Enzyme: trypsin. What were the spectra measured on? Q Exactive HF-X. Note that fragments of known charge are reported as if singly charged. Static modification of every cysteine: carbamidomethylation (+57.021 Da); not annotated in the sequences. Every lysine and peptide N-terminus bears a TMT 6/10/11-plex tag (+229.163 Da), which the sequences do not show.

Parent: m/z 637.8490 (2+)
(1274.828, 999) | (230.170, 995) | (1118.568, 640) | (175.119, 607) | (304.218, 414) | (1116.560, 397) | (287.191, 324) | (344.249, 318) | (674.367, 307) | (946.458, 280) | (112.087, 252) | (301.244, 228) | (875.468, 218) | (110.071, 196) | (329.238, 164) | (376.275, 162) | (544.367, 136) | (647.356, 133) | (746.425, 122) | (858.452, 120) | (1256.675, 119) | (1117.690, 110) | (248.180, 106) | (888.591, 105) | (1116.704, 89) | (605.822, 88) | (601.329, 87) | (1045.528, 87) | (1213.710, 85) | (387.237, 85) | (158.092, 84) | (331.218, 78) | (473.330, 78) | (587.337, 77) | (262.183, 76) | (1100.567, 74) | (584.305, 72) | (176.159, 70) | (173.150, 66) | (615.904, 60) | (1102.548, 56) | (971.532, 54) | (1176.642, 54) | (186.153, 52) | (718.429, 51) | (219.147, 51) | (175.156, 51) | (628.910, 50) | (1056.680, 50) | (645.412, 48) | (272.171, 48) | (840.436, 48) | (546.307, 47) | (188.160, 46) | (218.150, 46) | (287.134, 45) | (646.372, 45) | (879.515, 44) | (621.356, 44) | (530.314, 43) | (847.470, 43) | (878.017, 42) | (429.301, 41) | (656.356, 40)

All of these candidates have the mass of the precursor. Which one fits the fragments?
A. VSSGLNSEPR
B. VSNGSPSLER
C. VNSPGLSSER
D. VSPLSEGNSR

Best fit: B

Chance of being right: 0.99
Fragment assignments:
m/z 112.087: imm. R-NH3
m/z 158.092: y1-NH3
m/z 175.119: y1
m/z 230.170: intact tag
m/z 287.134: y2-NH3
m/z 301.244: a1
m/z 329.238: b1
m/z 530.314: b3
m/z 584.305: y5-NH3
m/z 587.337: b4
m/z 601.329: y5
m/z 646.372: a5
m/z 656.356: b5-H2O
m/z 674.367: b5
m/z 840.436: b7-H2O
m/z 858.452: b7
m/z 946.458: y9
m/z 971.532: b8